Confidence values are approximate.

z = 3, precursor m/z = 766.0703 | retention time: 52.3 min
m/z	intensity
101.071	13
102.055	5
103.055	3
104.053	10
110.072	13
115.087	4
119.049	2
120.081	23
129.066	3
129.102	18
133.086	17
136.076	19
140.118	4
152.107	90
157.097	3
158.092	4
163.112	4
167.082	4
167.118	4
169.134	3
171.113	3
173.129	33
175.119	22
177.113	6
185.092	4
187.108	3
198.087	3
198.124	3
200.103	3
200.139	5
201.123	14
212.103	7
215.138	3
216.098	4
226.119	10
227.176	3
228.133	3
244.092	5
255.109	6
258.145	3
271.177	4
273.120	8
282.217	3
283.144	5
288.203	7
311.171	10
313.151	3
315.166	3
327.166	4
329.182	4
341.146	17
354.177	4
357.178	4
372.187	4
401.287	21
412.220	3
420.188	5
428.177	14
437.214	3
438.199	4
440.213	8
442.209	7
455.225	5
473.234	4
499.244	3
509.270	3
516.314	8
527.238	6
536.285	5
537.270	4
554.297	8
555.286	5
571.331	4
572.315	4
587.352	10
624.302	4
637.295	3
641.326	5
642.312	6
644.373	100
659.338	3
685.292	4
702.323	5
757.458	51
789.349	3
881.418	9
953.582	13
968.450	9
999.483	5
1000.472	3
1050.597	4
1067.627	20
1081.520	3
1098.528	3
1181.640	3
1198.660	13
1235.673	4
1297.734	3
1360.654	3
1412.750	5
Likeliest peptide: SIGNTVSPQDVMNK[Crotonyl]LGADILR, confident, 99%
Modifications: crotonylation on K14; Formula: C98H166N28O33S; Explained intensity: 60%; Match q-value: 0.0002; Organism: Escherichia coli; Observed mass: 2295.189 Da; Order taken from the database: S1-I2, V6-S7, P8-Q9
Ion assignments:
y(6)	644.37
y(7)	757.46
a(2)	173.13
y(1)	175.12
y(3)	401.29
y(9)	1067.63
int PQD	341.15
int SPQD	428.18
b(2)	201.12
y(8)	953.58
y(10)	1198.66
immonium Q	101.07
y(5)	587.35
int PQ	226.12
immonium M	104.05
int NK[Crotonyl]	311.17
y(4)	516.31
int GNT	273.12
b(6)-18	554.30
int PQDV	440.21
y(2)	288.20
int MNK[Crotonyl]	442.21
int GNT-18	255.11
b(7)-17	642.31
int QD	244.09
b(7)-18	641.33
y(12)	1412.75
b(10)	999.48
b(5)-18	455.23
int NT	216.10
b(5)	473.23
int LGAD	357.18
y(9)-17	1050.60
b(4)	372.19
b(4)-18	354.18
y(1)-17	158.09
int SP	185.09
y(2)-17	271.18
int SP-18	167.08
int VSPQ	412.22
int IL	227.18
y(10)-17	1181.64
b(7)	659.34
int SP-28	157.10
y(11)	1297.73
int VS	187.11
int SPQ	313.15
b(3)	258.15
int GA	129.07
int IG	171.11
int NT-18	198.09
int PQ-28	198.12
int NTV	315.17
b(11)-17	1081.52

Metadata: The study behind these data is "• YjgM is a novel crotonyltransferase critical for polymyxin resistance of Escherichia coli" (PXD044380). The biological source of the sample is Escherichia coli. Sample conditions: material: whole-cell protein; genotype: wild type; extract: crotonyl-lysine peptide enrichment. For digestion, trypsin was used. Peptides were fragmented with HCD and the spectra were recorded on Q Exactive.